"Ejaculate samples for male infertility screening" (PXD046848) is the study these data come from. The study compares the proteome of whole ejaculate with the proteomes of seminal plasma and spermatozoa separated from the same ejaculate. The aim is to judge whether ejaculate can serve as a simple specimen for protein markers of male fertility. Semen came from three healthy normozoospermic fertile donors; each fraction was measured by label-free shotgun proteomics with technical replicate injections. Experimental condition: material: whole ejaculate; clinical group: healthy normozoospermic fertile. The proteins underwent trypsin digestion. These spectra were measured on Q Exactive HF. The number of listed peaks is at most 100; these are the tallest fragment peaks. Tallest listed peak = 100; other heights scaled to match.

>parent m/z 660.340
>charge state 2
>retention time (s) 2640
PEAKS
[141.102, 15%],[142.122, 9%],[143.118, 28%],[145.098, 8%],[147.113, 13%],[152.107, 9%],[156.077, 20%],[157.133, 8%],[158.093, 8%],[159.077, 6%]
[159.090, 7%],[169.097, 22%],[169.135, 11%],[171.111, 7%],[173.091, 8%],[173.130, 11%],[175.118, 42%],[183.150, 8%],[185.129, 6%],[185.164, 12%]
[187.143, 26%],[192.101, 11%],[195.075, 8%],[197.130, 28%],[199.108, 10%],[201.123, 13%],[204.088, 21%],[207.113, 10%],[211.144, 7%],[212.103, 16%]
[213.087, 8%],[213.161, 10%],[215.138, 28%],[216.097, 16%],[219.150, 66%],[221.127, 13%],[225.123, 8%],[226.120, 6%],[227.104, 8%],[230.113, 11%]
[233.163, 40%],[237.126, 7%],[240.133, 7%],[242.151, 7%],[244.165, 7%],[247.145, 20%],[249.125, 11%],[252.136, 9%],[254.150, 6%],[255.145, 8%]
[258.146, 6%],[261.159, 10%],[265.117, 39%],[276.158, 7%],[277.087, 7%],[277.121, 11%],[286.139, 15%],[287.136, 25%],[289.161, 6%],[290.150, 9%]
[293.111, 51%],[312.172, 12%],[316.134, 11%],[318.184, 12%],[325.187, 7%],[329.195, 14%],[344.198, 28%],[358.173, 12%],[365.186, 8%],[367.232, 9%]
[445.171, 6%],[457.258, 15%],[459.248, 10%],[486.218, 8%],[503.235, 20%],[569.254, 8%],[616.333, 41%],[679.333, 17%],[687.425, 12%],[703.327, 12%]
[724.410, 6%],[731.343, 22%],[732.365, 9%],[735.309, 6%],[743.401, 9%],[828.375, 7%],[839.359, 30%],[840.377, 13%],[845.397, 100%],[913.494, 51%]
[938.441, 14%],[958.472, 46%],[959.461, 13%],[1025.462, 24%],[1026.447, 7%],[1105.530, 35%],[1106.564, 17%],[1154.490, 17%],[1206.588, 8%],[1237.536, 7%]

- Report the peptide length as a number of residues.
  The peptide is 11 residues long.

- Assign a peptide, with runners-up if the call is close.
  #1 LTFINDLC[+71.0371]GPR: 90%

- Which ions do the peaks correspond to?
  {"y1-NH3": 158.093, "y1": 175.118, "a2": 187.143, "b2-H2O": 197.130, "b2": 215.138, "y2-NH3": 255.145, "y3-NH3": 312.172, "y3": 329.195, "b3-H2O": 344.198, "y4-NH3": 486.218, "y4": 503.235, "y5": 616.333, "y6": 731.343, "y7-NH3": 828.375, "y7": 845.397, "y8": 958.472, "y9": 1105.530, "y10": 1206.588}

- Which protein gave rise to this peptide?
  Extracellular matrix protein 1 (ECM1, Q16610), residues 466 to 476.

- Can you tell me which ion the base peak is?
  Ion: y7. m/z: 845.397. Corresponds to the last 7 residues (NDLCGPR), charge 1+.

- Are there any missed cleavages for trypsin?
  Zero missed sites.

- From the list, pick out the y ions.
  y1, y3, y4, y5, y6, y7, y8, y9 and y10.